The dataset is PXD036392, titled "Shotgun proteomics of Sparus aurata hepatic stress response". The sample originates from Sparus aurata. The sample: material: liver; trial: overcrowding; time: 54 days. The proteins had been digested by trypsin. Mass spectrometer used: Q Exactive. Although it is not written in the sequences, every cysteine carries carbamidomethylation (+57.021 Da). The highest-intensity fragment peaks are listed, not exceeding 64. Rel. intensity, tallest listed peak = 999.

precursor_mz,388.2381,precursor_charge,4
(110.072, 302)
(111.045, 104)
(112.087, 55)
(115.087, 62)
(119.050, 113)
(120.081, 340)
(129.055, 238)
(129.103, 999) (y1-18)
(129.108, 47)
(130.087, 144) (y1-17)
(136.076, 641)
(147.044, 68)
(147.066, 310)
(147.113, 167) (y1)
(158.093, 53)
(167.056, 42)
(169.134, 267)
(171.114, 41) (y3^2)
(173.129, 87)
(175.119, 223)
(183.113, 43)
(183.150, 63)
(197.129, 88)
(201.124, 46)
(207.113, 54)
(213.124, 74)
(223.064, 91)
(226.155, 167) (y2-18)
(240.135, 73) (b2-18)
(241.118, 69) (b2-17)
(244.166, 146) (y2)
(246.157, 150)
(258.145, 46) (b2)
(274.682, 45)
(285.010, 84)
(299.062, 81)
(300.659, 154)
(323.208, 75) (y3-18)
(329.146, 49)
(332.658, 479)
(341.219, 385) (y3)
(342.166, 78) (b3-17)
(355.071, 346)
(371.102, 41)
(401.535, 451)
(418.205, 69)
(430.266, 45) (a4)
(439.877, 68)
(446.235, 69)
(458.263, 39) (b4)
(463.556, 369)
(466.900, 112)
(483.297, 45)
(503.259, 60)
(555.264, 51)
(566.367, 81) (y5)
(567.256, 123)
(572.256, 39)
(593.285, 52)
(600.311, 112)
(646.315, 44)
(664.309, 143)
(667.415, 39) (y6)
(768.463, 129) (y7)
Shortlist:
- KETVKPVTTPKPPK (prob. 99%)
PTMs: none; Error: -0.4 ppm; Share of listed intensity explained: 29%; Backbone bonds with an ion: 8 of 13; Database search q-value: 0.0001; Precursor neutral mass: 1548.923 Da; Stretches of unproven order: K1-E2, T3-V4, K5-V7, P10-K11